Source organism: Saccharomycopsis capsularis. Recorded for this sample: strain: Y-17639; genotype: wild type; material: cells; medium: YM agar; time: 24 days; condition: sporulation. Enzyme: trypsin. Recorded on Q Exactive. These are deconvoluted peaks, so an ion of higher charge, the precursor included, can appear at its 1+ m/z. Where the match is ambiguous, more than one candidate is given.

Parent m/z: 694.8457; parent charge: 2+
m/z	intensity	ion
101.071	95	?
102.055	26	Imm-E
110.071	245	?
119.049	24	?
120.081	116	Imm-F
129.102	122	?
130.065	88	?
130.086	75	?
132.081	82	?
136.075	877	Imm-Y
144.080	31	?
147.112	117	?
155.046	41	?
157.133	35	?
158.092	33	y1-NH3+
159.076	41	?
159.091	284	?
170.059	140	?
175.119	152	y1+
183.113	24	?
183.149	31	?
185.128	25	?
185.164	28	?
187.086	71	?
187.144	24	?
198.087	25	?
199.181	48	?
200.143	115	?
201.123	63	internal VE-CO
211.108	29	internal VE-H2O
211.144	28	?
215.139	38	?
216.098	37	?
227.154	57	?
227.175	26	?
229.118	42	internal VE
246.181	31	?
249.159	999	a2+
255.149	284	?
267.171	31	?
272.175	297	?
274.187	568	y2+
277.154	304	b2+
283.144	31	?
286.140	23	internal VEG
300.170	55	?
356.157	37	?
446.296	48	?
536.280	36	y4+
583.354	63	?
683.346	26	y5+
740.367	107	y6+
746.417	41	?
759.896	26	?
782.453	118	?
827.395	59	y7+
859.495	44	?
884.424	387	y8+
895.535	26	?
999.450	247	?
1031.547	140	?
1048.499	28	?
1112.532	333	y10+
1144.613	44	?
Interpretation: YIVEGSGFFDVR
Posterior probability: 99%
Alternatives: none in contention
Modifications: none | Calculated monoisotopic mass: 1387.6772 Da | Precursor error: -0.3 ppm | Matched intensity: 54% | Bond coverage: 8 of 11 | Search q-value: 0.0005